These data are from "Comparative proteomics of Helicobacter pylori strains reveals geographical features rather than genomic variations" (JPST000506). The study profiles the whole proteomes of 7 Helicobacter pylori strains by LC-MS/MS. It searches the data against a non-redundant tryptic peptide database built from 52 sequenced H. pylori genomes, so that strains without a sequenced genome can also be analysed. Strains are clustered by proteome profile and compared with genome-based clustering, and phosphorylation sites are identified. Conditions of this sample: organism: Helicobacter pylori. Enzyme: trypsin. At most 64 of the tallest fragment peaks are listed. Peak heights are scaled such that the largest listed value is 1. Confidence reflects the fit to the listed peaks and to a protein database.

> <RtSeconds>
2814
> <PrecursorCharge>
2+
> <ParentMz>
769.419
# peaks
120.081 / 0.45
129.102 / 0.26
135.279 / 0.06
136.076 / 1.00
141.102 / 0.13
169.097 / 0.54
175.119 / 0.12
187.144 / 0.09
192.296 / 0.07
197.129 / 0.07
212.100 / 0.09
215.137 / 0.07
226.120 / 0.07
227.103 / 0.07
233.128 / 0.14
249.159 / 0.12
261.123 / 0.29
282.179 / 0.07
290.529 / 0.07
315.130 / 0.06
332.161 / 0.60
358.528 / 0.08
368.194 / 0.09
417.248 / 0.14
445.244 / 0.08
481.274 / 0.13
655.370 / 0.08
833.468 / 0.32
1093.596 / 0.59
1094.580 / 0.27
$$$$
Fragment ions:
833.468,y7
417.248,y7 2+
1093.596,y9 +PY
169.097,b2 +AP
332.161,b3 +Y
445.244,b4 +I
129.102,y1-H2O
141.102,a2
233.128,internal PY-CO
261.123,internal PY
282.179,internal PLA
136.076,Imm-Y
Potential peptides:
1) APYIPYPLALYEK [very likely]
PTMs: none; Monoisotopic mass: 1536.8228 Da; Share of listed intensity explained: 67%; Backbone bonds with an ion: 4 of 12; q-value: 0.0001; Organism: Helicobacter pylori; Neutral mass: 1536.823 Da; Stretches of unproven order: A1-P2, P5-Y6, P7-K13